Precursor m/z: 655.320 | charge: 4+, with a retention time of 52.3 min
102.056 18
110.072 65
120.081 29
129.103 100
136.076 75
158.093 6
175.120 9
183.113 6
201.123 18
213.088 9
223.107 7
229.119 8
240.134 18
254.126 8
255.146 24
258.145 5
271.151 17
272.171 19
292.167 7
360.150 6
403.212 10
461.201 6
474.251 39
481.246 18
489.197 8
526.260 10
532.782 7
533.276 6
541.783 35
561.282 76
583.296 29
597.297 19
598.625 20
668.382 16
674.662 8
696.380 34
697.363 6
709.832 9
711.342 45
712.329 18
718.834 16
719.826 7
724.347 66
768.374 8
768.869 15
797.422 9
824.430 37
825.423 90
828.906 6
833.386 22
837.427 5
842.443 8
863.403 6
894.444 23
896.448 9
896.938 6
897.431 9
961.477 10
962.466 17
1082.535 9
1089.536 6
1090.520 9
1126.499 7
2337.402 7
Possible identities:
  NRPGSALEKEVESMGAHLNAYSTR at M+1 (prob. 90%)
Modified residues: none
Formula: C109H177N35O38S
Calculated monoisotopic mass: 2616.2714 Da
Explained intensity: 55%
Cleavages seen: 13 of 23
Measured neutral mass: 2617.251 Da (M+1 peak)
Order taken from the database: N1-R2, P3-A6, K9-E10, E12-M14, G15-A16, Y21-T23
Marked peaks:
| m/z | ion |
|---|---|
| 825.423 | b8 |
| 136.076 | imm Y |
| 110.072 | imm H |
| 711.342 | y6 |
| 824.430 | y7 |
| 541.783 | b10++ |
| 696.380 | b7 |
| 583.296 | b6 |
| 598.625 | b17+++ |
| 597.297 | y5 |
| 102.056 | imm E |
| 201.123 | EV-CO internal |
| 240.134 | EK-H2O internal |
| 481.246 | y8++ |
| 271.151 | b2 |
| 668.382 | a7 |
| 718.834 | y13++ |
| 768.869 | y14++ isotope |
| 961.477 | y8 |
| 526.260 | y4 |
| 797.422 | a8 |
| 175.120 | y1 |
| 709.832 | y13-H2O++ |
| 897.431 | b17++ |
| 768.374 | y14++ |
| 254.126 | b2-NH3 |
| 229.119 | EV internal |
| 532.782 | b10-H2O++ |
| 533.276 | b10-NH3++ |
| 828.906 | b16++ |
| 896.938 | y16++ |
| 1089.536 | y10 |
| 158.093 | y1-NH3 |
| 258.145 | EK internal |

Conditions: Source organism: Homo sapiens. enzyme=trypsin. Spectra from Q Exactive HF.